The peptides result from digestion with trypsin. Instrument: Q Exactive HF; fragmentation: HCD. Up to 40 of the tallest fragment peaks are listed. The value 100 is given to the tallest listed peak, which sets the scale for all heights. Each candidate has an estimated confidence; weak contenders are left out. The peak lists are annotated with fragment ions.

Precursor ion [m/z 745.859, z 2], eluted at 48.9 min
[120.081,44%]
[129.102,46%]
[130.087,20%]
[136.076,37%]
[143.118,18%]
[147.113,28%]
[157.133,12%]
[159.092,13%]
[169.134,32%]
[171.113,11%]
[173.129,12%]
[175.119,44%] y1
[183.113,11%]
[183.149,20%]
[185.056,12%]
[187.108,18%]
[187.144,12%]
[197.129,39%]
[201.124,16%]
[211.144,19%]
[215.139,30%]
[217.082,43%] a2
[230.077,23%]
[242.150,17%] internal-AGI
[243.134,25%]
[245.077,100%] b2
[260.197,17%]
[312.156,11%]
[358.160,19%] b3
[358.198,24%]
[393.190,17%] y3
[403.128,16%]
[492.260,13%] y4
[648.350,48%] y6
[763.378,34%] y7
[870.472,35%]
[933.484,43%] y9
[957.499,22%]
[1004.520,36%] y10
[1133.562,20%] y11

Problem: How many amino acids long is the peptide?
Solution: Number of residues: 14.

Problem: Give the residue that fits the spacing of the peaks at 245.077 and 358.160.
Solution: Gap of 113.083 observed, consistent with residue mass 113.084 for leucine or isoleucine (L/I).

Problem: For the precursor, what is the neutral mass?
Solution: 1489.703 Da, which is the difference m/z − 1.00728 multiplied by 2.

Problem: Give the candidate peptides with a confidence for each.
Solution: DEIEAGIDGVVSMR [secure, 99%]

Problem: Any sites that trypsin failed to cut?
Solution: It has none.

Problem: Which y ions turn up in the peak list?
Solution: y1, y3, y4, y6, y7, y9, y10 and y11.